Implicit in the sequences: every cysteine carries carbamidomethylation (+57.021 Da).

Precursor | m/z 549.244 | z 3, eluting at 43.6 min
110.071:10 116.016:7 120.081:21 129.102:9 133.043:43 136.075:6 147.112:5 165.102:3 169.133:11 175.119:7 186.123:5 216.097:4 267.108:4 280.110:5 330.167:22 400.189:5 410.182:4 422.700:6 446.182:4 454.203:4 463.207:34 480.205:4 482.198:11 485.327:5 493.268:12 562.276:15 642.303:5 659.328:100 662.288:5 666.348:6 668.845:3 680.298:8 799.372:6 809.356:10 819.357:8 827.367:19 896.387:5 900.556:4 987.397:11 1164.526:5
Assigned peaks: 659.328 = y5; 133.043 = imm C(cam); 463.207 = y3; 330.167 = y5(2+); 120.081 = imm F; 827.367 = b7; 562.276 = y4; 482.198 = b4; 987.397 = b8; 809.356 = b7-H2O; 110.071 = imm H; 680.298 = b6; 819.357 = y6; 175.119 = y1; 799.372 = a7; 1164.526 = y9; 662.288 = b6-H2O; 642.303 = y5-NH3; 410.182 = y6(2+); 216.097 = b2; 446.182 = y3-NH3; 267.108 = EH internal; 454.203 = a4
Proposed peptide: TNEHPTFCPVCQR - secure, 99%
Matched intensity: 78%
Bond coverage: 8 of 12
Measured neutral mass: 1644.710 Da
Residues the ladder does not order: T1-N2, E3-H4, P5-T6, C11-Q12

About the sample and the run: Proteins were subjected to digestion with trypsin. Instrument: Orbitrap Exploris 480 (fragmentation by HCD).